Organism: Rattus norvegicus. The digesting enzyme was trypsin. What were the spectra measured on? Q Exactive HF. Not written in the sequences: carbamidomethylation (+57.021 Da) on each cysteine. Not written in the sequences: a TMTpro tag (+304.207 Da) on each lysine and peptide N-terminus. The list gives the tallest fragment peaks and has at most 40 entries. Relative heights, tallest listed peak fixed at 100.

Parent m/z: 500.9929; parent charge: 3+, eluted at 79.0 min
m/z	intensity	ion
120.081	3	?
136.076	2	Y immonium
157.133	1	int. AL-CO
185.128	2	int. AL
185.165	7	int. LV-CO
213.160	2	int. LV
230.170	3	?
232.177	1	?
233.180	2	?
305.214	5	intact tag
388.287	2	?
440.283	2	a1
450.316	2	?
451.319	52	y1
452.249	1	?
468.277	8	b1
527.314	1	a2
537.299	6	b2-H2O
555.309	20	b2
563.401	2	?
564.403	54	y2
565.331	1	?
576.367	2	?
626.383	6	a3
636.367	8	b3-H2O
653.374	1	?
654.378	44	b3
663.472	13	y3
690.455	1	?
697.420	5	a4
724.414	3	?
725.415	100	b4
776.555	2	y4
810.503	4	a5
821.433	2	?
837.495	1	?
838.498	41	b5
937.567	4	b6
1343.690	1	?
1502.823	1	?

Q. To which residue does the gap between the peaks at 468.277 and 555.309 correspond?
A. The step is 87.032; serine (S) has residue mass 87.032 and matches it.

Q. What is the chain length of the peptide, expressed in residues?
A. 8 residues long.

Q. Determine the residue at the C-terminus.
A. K, that is, lysine.

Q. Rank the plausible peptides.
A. YSVALVLK
Confidence in the match: 0.99

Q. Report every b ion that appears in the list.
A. b1, b2, b3, b4, b5 and b6.

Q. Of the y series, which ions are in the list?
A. y1, y2, y3 and y4.

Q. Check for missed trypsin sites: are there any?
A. Zero.